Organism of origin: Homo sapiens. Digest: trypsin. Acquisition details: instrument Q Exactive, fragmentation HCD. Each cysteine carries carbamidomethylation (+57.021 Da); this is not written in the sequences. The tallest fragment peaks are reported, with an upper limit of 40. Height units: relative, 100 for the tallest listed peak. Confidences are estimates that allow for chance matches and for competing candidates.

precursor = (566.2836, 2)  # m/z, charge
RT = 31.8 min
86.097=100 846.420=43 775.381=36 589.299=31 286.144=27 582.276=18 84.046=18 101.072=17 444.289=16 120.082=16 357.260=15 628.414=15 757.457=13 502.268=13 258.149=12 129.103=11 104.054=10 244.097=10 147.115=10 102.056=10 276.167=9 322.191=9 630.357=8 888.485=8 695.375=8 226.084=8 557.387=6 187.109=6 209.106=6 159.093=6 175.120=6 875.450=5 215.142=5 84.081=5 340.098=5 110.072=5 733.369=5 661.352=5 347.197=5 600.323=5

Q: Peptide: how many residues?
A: Its length is 10 residues.

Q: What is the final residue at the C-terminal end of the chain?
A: R, arginine.

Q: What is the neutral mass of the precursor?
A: The value is 1130.553 Da, the product of (m/z − 1.00728) and 2.

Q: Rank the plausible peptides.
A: DGIAWSPETR
ID confidence: almost certain

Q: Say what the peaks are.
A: 86.10 (L/I immonium), 846.42 (y(7)), 775.38 (y(6)), 589.30 (y(5)), 286.14 (b(3)), 84.05 (E-H2O immonium), 502.27 (y(4)), 258.15 (a(3)), 102.06 (E immonium), 276.17 (y(2)), 159.09 (W immonium), 175.12 (y(1))